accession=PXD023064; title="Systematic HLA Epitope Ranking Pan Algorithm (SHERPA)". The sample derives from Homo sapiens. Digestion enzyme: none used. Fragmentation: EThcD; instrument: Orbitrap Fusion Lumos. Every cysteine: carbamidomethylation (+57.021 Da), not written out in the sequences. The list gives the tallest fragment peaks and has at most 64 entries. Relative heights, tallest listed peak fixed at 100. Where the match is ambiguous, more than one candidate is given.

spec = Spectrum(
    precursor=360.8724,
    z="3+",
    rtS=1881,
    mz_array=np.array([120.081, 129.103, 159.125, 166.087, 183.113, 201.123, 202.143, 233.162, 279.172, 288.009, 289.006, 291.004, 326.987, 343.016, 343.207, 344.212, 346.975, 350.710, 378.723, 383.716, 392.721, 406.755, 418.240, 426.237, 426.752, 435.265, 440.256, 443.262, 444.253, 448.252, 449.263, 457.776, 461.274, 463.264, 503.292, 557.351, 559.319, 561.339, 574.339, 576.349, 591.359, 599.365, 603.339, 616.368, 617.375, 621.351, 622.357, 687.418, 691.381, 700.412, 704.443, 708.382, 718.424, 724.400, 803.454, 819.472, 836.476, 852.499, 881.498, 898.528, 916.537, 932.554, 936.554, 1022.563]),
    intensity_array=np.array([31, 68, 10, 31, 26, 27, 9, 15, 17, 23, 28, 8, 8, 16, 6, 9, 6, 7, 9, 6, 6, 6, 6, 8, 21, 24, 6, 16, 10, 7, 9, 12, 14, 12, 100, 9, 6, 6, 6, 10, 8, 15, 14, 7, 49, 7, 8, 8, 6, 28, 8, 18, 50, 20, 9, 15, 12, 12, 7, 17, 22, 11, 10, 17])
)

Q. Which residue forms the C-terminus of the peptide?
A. The residue is phenylalanine (F).

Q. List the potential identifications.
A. EVKSRTTLF
Estimated confidence: 99%

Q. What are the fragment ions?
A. 120.081 = imm F | 166.087 = y1 | 201.123 = a2 | 279.172 = y2 | 392.721 = b7-18(2+) | 418.240 = y7-17(2+) | 426.237 = b4-18 | 426.752 = y7(2+) | 449.263 = b8-18(2+) | 461.274 = c4 | 616.368 = c5-1 | 617.375 = c5 | 621.351 = z5 | 622.357 = z5+1 | 708.382 = z6 | 718.424 = c6 | 724.400 = y6 | 819.472 = c7 | 836.476 = z7 | 852.499 = y7 | 932.554 = c8 | 936.554 = z8+1

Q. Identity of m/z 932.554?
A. It is c8 at m/z 932.554: the first 8 residues (EVKSRTTL), charge 1+.

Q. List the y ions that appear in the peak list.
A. y1, y2, y6 and y7.